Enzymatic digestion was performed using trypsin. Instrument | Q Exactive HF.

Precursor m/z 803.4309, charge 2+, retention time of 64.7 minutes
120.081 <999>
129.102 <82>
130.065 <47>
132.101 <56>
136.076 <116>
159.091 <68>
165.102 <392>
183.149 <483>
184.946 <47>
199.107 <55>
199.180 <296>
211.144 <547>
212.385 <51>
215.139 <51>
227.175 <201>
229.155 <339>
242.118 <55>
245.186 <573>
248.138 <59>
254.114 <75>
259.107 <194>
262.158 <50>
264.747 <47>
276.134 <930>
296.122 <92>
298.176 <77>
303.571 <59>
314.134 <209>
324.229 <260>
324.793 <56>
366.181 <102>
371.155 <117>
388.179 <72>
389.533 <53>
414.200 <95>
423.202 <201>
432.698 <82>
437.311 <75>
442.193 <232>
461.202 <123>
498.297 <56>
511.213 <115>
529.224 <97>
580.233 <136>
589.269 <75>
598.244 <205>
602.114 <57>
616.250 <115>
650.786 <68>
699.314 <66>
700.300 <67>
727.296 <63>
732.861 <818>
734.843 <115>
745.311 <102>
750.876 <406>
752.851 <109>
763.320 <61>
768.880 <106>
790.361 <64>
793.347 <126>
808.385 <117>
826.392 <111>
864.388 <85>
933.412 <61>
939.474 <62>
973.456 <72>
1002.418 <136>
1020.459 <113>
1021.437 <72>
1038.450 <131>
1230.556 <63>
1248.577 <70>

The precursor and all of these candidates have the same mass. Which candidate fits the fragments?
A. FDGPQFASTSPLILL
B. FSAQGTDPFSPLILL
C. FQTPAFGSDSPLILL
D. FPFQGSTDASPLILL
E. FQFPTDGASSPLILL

Answer: E

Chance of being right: 99%
Ions assigned:
y1	132.101
y2	245.186
b2	276.134
b3	423.202
b7	793.347
b8	864.388
b10	1038.450
b12	1248.577
y2-H2O	227.175
b2-NH3	259.107
b9-H2O	933.412
a2	248.138
internal PTD-H2O	296.122
internal SPL	298.176
internal PTD	314.134
internal PLI	324.229
internal PTDG	371.155
internal PLIL	437.311
internal PTDGA	442.193
internal FPTD	461.202
internal PTDGAS	529.224
imm F	120.081